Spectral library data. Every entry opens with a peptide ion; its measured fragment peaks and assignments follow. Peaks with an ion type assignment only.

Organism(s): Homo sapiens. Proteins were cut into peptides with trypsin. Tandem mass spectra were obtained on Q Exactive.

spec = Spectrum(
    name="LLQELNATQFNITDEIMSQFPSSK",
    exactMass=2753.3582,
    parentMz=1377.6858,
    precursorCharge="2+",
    MZ=[227.174, 242.149, 258.108, 371.192, 418.228, 484.273, 565.297, 693.354, 694.366, 765.424, 780.387, 782.440, 911.429, 1024.510, 1153.552, 1268.582, 1369.615, 1385.739, 1482.702, 1596.747, 1743.834, 1972.920, 2044.965],
    intensity=[3, 6, 13, 11, 100, 23, 40, 7, 8, 3, 44, 15, 41, 14, 14, 9, 31, 5, 12, 41, 18, 26, 5],
    assignment=["b2", "internal LQ", "internal QE", "internal LQE", "y4", "b4", "y5", "y6", "b6-NH3", "b7-NH3", "y7", "b7", "y8", "y9", "y10", "y11", "y12", "b12", "y13", "y14", "y15", "y17", "b18-NH3"]
)
Confidence: 0.99

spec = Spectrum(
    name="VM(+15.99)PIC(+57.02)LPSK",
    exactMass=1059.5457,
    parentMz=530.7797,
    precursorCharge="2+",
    MZ=[331.197, 604.310, 717.405, 814.449],
    intensity=[37, 36, 22, 100],
    assignment=["y3", "y5", "y6", "y7"]
)
Confidence: 0.99

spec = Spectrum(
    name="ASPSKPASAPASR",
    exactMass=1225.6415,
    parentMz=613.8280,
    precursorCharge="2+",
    MZ=[175.120, 185.092, 216.134, 295.176, 313.186, 400.216, 578.309, 604.821, 659.335, 756.398, 884.491, 971.534, 1068.579, 1226.642],
    intensity=[1, 6, 4, 1, 23, 1, 2, 5, 1, 100, 5, 2, 23, 29],
    assignment=["y1", "internal SP", "internal SK", "internal PSK-H2O", "internal PSK", "internal SPSK", "y12 2+", "p-H2O 2+", "y7", "y8", "y9", "y10", "y11", "p"]
)
Confidence: 0.99